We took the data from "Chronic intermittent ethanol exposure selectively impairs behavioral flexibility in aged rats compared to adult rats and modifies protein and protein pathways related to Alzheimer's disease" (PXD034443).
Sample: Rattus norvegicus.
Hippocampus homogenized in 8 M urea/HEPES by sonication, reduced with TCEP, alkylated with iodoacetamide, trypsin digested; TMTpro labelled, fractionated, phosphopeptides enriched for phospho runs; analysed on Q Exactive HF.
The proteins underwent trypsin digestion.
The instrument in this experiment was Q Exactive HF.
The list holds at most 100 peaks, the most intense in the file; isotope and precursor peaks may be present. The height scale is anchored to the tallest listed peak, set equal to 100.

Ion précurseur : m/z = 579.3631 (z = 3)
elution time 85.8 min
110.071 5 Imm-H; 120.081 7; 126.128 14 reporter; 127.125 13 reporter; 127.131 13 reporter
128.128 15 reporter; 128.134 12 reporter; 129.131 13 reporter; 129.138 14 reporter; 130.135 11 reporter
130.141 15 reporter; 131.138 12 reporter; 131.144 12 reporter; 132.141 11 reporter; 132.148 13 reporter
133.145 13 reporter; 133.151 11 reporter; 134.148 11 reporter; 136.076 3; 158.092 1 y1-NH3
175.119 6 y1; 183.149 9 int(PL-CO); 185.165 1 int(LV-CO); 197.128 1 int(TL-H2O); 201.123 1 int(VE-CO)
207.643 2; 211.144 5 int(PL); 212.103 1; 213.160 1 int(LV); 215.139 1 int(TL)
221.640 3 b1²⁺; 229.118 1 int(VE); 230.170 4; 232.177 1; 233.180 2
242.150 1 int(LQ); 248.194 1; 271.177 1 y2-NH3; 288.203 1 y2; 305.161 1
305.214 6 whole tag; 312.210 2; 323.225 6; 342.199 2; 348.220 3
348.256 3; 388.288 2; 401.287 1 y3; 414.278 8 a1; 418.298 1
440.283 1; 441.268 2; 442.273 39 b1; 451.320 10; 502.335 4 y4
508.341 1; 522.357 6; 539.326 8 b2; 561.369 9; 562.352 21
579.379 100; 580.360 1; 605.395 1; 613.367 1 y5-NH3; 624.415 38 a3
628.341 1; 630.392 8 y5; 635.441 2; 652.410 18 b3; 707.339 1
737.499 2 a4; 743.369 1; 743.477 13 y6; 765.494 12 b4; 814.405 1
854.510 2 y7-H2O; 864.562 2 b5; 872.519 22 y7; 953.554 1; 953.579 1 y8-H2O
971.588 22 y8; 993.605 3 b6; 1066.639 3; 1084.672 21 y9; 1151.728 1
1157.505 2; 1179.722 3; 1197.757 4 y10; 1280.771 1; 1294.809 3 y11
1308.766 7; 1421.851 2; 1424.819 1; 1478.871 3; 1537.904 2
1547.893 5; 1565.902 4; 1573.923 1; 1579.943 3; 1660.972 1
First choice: [TMTpro]-HPLLVELQTLIR
Estimated confidence: near certain, 99%
Formula: C74[13C]7H139N19[15N]2O20
Calculated monoisotopic mass: 1735.0681 Da
Mass error: -0.4 ppm
Intensity explained: 67%
Cleavages seen: 11 of 11
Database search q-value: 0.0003
Taxon: Rattus norvegicus